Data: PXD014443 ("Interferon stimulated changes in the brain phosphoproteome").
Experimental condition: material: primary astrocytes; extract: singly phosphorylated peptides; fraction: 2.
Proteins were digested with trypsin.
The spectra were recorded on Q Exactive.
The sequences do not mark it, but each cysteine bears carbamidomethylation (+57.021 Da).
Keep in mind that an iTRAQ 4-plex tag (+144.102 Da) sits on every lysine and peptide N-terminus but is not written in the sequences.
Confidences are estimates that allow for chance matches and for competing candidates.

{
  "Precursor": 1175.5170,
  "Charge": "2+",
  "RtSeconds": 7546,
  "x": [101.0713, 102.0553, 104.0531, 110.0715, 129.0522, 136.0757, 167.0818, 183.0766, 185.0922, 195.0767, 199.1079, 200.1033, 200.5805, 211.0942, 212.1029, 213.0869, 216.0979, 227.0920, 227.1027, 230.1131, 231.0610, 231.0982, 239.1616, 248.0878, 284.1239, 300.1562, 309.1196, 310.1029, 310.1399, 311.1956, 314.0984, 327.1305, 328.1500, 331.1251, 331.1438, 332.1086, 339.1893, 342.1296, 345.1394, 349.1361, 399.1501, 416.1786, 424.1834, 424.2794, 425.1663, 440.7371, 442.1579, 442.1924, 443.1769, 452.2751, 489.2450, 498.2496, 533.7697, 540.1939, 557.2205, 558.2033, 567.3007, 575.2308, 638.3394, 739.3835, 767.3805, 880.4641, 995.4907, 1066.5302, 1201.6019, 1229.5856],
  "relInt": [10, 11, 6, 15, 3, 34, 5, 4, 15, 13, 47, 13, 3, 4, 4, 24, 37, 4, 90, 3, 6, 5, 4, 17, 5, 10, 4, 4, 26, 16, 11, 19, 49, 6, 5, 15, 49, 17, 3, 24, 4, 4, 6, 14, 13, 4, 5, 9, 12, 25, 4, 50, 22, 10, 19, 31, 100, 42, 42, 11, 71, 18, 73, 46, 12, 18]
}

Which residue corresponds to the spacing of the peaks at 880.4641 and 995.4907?
Spacing 115.0266 -> aspartate (D), residue mass 115.0269.

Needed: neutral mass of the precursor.
2349.019 Da. Working: subtract the proton mass 1.00728 from the m/z, then multiply by 2.

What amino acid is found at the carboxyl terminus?
Aspartate (D).

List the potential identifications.
GHLDAELDAYMAQTDPETND
Confidence: firm

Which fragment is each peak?
101.0713 [immonium Q], 102.0553 [immonium E], 104.0531 [immonium M], 110.0715 [immonium H], 136.0757 [immonium Y], 185.0922 [internal DP-CO], 199.1079 [internal PE-CO], 200.1033 [internal AQ], 212.1029 [internal QT-H2O], 213.0869 [internal DP], 216.0979 [internal TN], 227.1027 [internal PE], 230.1131 [internal QT], 231.0610 [y2-NH3+], 231.0982 [internal ET], 248.0878 [y2+], 300.1562 [internal LDA], 310.1399 [internal PET-H2O], 311.1956 [a2+], 327.1305 [internal QTD-H2O], 328.1500 [internal PET], 331.1251 [y3-H2O+], 331.1438 [internal MAQ], 332.1086 [y3-NH3+], 339.1893 [b2+], 342.1296 [internal DPE], 345.1394 [internal QTD], 349.1361 [y3+], 416.1786 [internal AQTD], 424.2794 [a3+], 442.1924 [internal QTDP], 443.1769 [internal TDPE], 452.2751 [b3+], 557.2205 [y5-H2O+], 558.2033 [y5-NH3+], 567.3007 [b4+], 575.2308 [y5+], 638.3394 [b5+], 739.3835 [a6+], 767.3805 [b6+], 880.4641 [b7+], 995.4907 [b8+], 1066.5302 [b9+], 1201.6019 [a10+], 1229.5856 [b10+]

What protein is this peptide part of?
Chromatin target of PRMT1 protein (Chtop, Q9CY57), residues 230 to 249.

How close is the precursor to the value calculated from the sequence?
The calculated m/z equals 1175.5167; accordingly, the error equals +0.2 ppm.

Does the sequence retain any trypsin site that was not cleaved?
No, none.

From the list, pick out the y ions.
y2, y3 and y5.